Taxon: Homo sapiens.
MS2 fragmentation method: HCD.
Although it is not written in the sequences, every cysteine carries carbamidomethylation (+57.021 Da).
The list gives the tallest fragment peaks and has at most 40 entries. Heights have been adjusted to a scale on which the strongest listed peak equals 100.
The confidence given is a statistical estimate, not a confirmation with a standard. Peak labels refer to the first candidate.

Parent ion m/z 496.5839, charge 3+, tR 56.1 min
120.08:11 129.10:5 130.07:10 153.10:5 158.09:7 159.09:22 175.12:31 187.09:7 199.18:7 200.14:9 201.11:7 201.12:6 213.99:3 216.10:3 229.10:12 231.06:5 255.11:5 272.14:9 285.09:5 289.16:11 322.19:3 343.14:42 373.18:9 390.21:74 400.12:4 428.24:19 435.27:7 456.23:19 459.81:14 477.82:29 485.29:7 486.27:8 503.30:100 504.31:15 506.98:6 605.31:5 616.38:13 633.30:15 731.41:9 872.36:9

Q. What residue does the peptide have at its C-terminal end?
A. R = arginine.

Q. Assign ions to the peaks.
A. 158.09 y1-NH3+ | 159.09 imm. W | 175.12 y1+ | 201.11 a2+ | 216.10 int TN | 229.10 b2+ | 231.06 int DD | 272.14 y2-NH3+ | 289.16 y2+ | 343.14 b3+ | 373.18 y3-NH3+ | 390.21 y3+ | 428.24 a4+ | 456.23 b4+ | 485.29 y4-H2O+ | 486.27 y4-NH3+ | 503.30 y4+ | 616.38 y5+ | 731.41 y6+ | 872.36 b7+

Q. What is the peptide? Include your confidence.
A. PMNIWDDIITNR, very strong, 99%

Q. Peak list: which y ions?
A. y1, y2, y3, y4, y5 and y6.

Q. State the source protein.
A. DNA-dependent protein kinase catalytic subunit (PRKDC, P78527), residues 3175 to 3186.

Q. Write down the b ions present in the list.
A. b2, b3, b4 and b7.

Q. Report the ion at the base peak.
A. Identity of m/z 503.30: y4+ - the last 4 residues (ITNR), charge 1+.